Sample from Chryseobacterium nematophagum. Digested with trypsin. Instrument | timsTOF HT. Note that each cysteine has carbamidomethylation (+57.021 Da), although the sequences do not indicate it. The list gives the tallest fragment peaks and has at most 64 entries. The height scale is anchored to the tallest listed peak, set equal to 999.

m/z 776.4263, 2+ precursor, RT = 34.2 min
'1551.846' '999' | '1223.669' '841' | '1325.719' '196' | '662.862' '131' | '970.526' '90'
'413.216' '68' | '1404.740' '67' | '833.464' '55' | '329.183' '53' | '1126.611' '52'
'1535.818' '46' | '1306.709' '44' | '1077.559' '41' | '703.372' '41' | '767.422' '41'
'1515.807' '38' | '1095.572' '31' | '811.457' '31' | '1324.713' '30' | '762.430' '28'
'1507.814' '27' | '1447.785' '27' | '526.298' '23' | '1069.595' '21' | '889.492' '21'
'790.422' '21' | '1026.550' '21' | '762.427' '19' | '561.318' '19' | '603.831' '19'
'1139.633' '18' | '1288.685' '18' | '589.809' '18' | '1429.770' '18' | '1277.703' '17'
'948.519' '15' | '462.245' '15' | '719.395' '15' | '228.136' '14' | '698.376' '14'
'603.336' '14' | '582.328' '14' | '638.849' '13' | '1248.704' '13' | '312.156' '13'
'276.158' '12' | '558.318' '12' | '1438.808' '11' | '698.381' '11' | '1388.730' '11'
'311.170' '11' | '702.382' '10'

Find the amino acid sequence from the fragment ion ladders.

Charge 2+ and m/z 776.4263 put the neutral mass of the precursor at 1550.838 Da.

y series (read from the C-terminus; start 19.018, water plus a proton):
y2 276.158: +257.140 = a gap that may be E + K, or R + T (this step gives no order)
y3 413.216: +137.058 = H
y4 526.298: +113.082 = L/I
y6 762.427: +236.129 = a gap that may be H + V (this step gives no order)
y7 833.464: +71.037 = A
y8 970.526: +137.062 = H
y9 1069.595: +99.069 = V
y10 1126.611: +57.016 = G
y11 1223.669: +97.058 = P
y12 1324.713: +101.044 = T
Subtract the last y ion from the whole peptide (MH+): 227.13 = a gap that may be A + R, or L/I + N, or Q + V (this step gives no order)

b ladder, starting at 1.007 for a proton, read from the N-terminus:
b2 228.136: +227.129 = a gap that may be A + R, or L/I + N, or Q + V (this step gives no order)
b3 329.183: +101.047 = T
b 582.328: +253.145 = a gap that may be P + R (this step gives no order)
b 790.422: +208.094 = a gap that may be A + H (this step gives no order)
b 889.492: +99.070 = V
b 1026.550: +137.058 = H
b 1139.633: +113.083 = L/I
From the last b ion to the whole peptide (MH+ - H2O): 394.20 = a gap, not read here

Partial sequence: [227.129 Da]TPGVHAVHLH[257.140 Da]. Read L as L or I.

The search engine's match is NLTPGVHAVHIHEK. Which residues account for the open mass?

- NL: calculated 227.127, observed 227.129
- EK: calculated 257.138, observed 257.140
Total: 1550.832 Da calculated, 1550.838 Da from the precursor.

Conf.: 99%
Matched peaks: 228.136: b2 | 276.158: y2 | 311.170: b3-H2O | 312.156: b3-NH3 | 329.183: b3 | 413.216: y3 | 462.245: internal PGVHA | 526.298: y4 | 561.318: b11-H2O++ | 582.328: b6 | 603.336: y11-H2O++ | 603.831: y11-NH3++ | 638.849: b12++ | 662.862: y12++ | 703.372: b13++ | 762.427: y6 | 767.422: p-H2O++ | 790.422: b8 | 833.464: y7 | 889.492: b9 | 970.526: y8 | 1026.550: b10 | 1069.595: y9 | 1126.611: y10 | 1139.633: b11 | 1223.669: y11 | 1306.709: y12-H2O | 1324.713: y12 | 1551.846: p